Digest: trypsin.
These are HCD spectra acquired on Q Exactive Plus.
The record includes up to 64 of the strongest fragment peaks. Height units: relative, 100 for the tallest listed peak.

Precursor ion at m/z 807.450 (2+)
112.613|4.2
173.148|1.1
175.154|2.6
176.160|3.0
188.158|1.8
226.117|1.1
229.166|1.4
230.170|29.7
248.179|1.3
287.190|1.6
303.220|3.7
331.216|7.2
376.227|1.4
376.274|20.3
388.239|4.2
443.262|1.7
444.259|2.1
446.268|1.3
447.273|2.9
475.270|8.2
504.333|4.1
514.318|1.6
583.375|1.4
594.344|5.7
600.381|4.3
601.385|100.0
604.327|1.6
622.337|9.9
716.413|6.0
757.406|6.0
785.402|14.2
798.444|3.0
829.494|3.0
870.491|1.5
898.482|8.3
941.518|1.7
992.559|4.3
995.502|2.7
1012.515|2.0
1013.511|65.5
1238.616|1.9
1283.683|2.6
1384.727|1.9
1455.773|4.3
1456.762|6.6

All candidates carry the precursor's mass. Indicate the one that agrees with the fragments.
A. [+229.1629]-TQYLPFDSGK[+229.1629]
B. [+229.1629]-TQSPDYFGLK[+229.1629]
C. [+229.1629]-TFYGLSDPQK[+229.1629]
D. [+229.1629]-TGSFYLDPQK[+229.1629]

[+229.1629]-TGSFYLDPQK[+229.1629], labeled D. Ion types: b and y; matched: 6 for A, 4 for B, 9 for C and 15 for D.

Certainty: almost certain
Ions assigned: y3 = 601.385; b7 = 1013.511; tag ion = 230.170; y1 = 376.274; b5 = 785.402; b4 = 622.337; b6 = 898.482; b3 = 475.270; b1 = 331.216; y4 = 716.413; a5 = 757.406; a4 = 594.344; y6 = 992.559; b2 = 388.239; y2 = 504.333; a1 = 303.220; parent-H2O²⁺ = 798.444; y5 = 829.494; a3 = 447.273; b7-H2O = 995.502; y9 = 1283.683; b9 = 1238.616; b4-H2O = 604.327; a6 = 870.491; y3-H2O = 583.375; internal PQ = 226.117